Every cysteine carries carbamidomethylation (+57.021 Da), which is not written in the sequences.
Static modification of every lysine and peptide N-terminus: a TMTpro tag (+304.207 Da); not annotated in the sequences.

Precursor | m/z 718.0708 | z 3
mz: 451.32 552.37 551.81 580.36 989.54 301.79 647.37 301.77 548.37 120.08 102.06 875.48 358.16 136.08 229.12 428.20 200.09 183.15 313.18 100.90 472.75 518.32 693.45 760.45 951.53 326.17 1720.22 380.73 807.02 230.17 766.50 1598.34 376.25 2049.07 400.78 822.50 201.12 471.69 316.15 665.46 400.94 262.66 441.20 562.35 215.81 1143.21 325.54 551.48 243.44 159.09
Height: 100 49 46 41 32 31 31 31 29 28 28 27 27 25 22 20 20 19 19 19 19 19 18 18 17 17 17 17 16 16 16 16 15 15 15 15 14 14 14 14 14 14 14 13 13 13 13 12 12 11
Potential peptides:
* VNELDNLVEELEK (prob. 99%)
Modified residues: only the fixed ones; Molecular formula: C82[13C]14H160N18[15N]4O32; Intensity explained: 35%; Cleavages seen: 10 of 12; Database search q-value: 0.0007; Observed mass: 2151.191 Da; Order not fixed by the main ion series: V1-N2, L7-V8
Peaks accounted for:
451.32	y1
580.36	y2
989.54	b6
647.37	b3
102.06	imm(E)
875.48	b5
358.16	int(ELD)
518.32	b2
693.45	y3
760.45	b4
951.53	y5
822.50	y4
562.35	y2-H2O

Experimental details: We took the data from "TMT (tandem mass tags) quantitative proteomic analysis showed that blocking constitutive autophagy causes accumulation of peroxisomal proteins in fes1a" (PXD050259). The biological material was derived from Arabidopsis thaliana. Recorded for this sample: material: seedlings; medium: MS solid medium. The peptides result from digestion with trypsin. Spectra were acquired by HCD fragmentation; the instrument was Q Exactive HF.